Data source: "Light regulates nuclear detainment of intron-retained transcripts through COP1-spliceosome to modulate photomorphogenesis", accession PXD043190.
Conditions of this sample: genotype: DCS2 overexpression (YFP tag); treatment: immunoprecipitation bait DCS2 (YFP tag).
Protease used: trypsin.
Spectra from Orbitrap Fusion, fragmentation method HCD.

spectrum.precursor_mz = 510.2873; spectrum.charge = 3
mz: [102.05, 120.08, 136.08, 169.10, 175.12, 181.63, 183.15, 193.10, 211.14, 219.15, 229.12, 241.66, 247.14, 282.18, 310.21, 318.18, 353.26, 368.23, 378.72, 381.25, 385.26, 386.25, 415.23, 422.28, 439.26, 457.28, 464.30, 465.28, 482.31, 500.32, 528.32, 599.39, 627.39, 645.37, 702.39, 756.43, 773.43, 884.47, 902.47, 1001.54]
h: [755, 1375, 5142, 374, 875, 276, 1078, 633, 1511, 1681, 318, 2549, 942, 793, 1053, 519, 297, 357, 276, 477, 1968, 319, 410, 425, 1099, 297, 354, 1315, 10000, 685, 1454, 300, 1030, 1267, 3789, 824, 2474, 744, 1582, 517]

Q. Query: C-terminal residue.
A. Arginine, i.e. R.

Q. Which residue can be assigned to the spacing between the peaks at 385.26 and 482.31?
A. Subtraction gives 97.05, which matches the residue mass of proline (P) (97.05).

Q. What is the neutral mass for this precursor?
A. Result 1527.840 Da; calc: (m/z − 1.00728) × 3.

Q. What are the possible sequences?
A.
#1 FVAPLVEAGYPPLR | 0.99

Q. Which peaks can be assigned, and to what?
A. Imm-E (102.05), Imm-F (120.08), Imm-Y (136.08), int. AP (169.10), y1 (175.12), int. PL-CO (183.15), int. PL (211.14), a2 (219.15), int. VE (229.12), y4(2+) (241.66), b2 (247.14), int. APL (282.18), int. PLV (310.21), b3 (318.18), y3-NH3 (368.23), int. VAPL (381.25), y3 (385.26), b4 (415.23), int. PLVE (439.26), y4-H2O (464.30), y4-NH3 (465.28), y4 (482.31), a5 (500.32), b5 (528.32), a6 (599.39), b6 (627.39), y5 (645.37), y6 (702.39), b7 (756.43), y7 (773.43), y8 (902.47), y9 (1001.54)

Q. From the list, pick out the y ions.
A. y1, y3, y4, y5, y6, y7, y8 and y9.